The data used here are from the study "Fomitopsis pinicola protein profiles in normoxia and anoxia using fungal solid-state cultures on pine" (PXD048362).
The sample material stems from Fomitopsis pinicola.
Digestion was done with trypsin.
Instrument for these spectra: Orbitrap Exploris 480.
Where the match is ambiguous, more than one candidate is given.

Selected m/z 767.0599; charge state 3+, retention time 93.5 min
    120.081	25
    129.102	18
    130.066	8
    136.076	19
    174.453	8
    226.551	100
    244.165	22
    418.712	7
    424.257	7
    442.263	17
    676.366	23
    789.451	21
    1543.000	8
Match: VKEWYAQSFEELISFPTPK
ID confidence: 60%
Competing matches: anything else (prob. 40%)
Fragment assignments: 120.081 -> imm. F, 676.366 -> y6, 244.165 -> y2, 789.451 -> y7, 136.076 -> imm. Y, 129.102 -> y1-H2O, 442.263 -> y4, 424.257 -> y4-H2O